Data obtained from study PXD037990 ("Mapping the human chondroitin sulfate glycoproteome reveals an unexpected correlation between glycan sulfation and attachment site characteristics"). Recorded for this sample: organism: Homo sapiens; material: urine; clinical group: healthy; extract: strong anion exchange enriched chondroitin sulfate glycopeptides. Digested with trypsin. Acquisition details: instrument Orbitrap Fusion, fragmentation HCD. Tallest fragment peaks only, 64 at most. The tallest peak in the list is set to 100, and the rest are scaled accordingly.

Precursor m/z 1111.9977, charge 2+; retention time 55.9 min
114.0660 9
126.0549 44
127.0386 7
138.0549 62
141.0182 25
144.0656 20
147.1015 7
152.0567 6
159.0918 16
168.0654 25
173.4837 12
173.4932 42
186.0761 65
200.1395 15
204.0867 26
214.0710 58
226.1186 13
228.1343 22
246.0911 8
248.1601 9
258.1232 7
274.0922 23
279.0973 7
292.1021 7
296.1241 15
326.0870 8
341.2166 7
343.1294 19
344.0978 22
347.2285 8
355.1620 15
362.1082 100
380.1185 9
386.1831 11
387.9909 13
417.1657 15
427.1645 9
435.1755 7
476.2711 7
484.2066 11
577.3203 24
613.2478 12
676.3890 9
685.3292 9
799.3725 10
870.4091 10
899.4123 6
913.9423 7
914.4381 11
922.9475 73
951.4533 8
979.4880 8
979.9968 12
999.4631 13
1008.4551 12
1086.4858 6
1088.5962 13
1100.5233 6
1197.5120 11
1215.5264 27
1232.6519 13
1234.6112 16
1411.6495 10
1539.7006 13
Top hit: THFEGINAESEPVGAWAMNY
Conf.: confident, 99%
Alternative assignments: -
PTMs: none
Formula: C99H139N25O32S
Monoisotopic mass: 2221.9739 Da
Error: +3.1 ppm
Share of listed intensity explained: 15%
Termini: one end was not made by the enzyme
Peaks accounted for:
114.0660 9 ?
126.0549 44 ?
127.0386 7 ?
138.0549 62 ?
141.0182 25 ?
144.0656 20 ?
147.1015 7 ?
152.0567 6 ?
159.0918 16 W immonium
168.0654 25 ?
173.4837 12 ?
173.4932 42 ?
186.0761 65 ?
200.1395 15 ?
204.0867 26 ?
214.0710 58 ?
226.1186 13 ?
228.1343 22 ?
246.0911 8 ?
248.1601 9 ?
258.1232 7 ?
274.0922 23 ?
279.0973 7 y2-NH3
292.1021 7 ?
296.1241 15 y2
326.0870 8 ?
341.2166 7 ?
343.1294 19 ?
344.0978 22 ?
347.2285 8 ?
355.1620 15 ?
362.1082 100 ?
380.1185 9 ?
386.1831 11 b3
387.9909 13 ?
417.1657 15 ?
427.1645 9 y3
435.1755 7 ?
476.2711 7 ?
484.2066 11 ?
577.3203 24 ?
613.2478 12 ?
676.3890 9 ?
685.3292 9 b6
799.3725 10 b7
870.4091 10 b8
899.4123 6 ?
913.9423 7 ?
914.4381 11 ?
922.9475 73 ?
951.4533 8 ?
979.4880 8 ?
979.9968 12 ?
999.4631 13 ?
1008.4551 12 y9
1086.4858 6 b10
1088.5962 13 ?
1100.5233 6 ?
1197.5120 11 b11-H2O
1215.5264 27 b11
1232.6519 13 ?
1234.6112 16 ?
1411.6495 10 b13
1539.7006 13 b15